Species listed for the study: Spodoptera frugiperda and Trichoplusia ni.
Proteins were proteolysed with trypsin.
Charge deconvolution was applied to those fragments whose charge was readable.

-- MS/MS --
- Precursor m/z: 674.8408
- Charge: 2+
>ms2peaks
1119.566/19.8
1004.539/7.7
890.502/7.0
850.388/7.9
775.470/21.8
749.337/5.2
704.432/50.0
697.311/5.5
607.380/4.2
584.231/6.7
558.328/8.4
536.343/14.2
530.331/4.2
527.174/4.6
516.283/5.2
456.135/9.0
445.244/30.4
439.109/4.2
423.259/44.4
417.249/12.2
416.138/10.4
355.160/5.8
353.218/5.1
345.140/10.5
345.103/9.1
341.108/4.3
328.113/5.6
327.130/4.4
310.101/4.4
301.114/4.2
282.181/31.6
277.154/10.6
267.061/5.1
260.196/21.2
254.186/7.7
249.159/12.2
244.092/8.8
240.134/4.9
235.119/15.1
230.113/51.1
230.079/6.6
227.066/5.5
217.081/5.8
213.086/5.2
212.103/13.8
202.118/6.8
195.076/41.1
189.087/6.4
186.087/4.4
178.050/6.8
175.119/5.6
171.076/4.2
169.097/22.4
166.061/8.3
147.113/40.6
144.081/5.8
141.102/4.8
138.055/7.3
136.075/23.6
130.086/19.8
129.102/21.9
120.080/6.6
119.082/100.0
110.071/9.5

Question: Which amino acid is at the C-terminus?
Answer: K, that is, lysine.

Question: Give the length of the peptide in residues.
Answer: The peptide has 12 residues.

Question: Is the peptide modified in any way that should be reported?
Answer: None to report.

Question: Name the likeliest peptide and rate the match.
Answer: TQDNDAPAIYIK [0.99]

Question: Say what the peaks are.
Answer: 147.113 y1; 260.196 y2; 423.259 y3; 536.343 y4; 607.380 y5; 704.432 y6; 775.470 y7; 890.502 y8; 1004.539 y9; 1119.566 y10; 230.113 b2; 345.140 b3; 129.102 y1-H2O; 130.086 y1-NH3; 212.103 b2-H2O; 213.086 b2-NH3; 327.130 b3-H2O; 328.113 b3-NH3; 202.118 a2; 141.102 int(AP-CO); 169.097 int(AP); 240.134 int(APA); 244.092 int(QD); 249.159 int(IY-CO); 277.154 int(IY); 282.181 int(PAI); 301.114 int(NDA); 345.103 int(DND); 353.218 int(APAI); 355.160 int(DAPA); 416.138 int(DNDA); 445.244 int(PAIY); 558.328 int(PAIYI); 136.075 imm(Y)

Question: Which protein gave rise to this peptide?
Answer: SFRICE_002992 (SFRICE_002992, A0A2H1VNZ5, Spodoptera frugiperda), residues 449 to 460; it is shared, with other genes numbering 1.

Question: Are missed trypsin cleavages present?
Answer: No site was missed.

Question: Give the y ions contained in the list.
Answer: y1, y2, y3, y4, y5, y6, y7, y8, y9 and y10.

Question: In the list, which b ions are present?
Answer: b2 and b3.